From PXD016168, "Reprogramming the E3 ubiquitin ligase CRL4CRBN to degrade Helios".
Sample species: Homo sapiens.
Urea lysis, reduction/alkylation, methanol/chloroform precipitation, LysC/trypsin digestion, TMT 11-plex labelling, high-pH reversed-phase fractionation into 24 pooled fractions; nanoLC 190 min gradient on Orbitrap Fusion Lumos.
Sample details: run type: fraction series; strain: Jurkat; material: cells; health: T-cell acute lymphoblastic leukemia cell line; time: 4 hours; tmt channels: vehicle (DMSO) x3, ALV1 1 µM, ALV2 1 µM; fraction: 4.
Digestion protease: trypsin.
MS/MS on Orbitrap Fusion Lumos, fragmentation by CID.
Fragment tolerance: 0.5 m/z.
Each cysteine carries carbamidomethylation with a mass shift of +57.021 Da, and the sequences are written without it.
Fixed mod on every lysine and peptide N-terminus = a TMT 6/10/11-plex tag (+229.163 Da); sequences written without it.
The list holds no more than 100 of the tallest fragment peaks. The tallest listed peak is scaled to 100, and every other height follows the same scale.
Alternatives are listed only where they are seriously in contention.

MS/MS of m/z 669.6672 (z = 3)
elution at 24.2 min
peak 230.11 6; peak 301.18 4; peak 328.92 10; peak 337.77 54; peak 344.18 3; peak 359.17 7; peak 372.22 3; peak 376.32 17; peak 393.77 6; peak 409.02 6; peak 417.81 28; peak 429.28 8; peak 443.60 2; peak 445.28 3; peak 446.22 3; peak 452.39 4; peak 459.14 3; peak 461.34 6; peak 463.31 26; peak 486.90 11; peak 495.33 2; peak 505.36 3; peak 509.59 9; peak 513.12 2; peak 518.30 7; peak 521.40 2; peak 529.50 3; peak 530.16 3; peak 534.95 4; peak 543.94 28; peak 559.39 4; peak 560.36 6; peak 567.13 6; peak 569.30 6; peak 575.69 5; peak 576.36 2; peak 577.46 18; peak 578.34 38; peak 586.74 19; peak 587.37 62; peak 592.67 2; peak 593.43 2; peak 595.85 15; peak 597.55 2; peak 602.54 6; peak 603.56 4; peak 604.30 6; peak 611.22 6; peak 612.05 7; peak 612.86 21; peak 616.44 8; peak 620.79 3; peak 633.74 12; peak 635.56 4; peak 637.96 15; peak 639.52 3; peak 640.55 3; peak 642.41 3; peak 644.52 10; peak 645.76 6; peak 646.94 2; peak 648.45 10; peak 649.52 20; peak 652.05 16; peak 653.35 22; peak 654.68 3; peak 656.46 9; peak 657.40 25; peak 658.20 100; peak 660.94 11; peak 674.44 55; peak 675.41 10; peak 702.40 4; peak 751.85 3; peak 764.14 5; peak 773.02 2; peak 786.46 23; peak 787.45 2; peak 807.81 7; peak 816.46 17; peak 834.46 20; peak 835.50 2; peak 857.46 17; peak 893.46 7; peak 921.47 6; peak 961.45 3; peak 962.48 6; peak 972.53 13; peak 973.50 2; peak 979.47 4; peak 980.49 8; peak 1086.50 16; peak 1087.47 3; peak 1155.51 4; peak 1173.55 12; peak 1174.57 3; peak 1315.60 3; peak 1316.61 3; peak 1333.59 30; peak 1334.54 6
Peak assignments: 376.32 y1; 463.31 y2; 577.46 y3; 674.44 y4; 337.77 y4 2+; 834.46 y5; 417.81 y5 2+; 921.47 y6; 518.30 y7 2+; 301.18 b1; 372.22 b2; 657.40 b5; 786.46 b6; 857.46 b7; 429.28 b7 2+; 972.53 b8; 486.90 b8 2+; 1086.50 b9; 543.94 b9 2+; 1173.55 b10; 587.37 b10 2+; 1333.59 b11; 445.28 y2-H2O; 559.39 y3-H2O; 560.36 y3-NH3; 656.46 y4-H2O; 578.34 b10-H2O 2+; 1315.60 b11-H2O; 1316.61 b11-NH3; 658.20 b11-H2O 2+; 816.46 b14 2+ or y5-H2O; 675.41 y4 M+1; 787.45 b6 M+1; 835.50 y5 M+1; 973.50 b8 M+1; 1087.47 b9 M+1; 1174.57 b10 M+1; 1334.54 b11 M+1
Peptide: AAN[+0.9840]GLEADNSCPNSK 95%
Theoretical neutral mass: 2005.9781 Da
Error: +0.8 ppm
Protein match: Leucine zipper protein 1 (LUZP1, Q86V48)
Protein positions: 584-598
Species: Homo sapiens
Measured neutral mass: 2005.980 Da
Order not shown by the fragments: N3-L5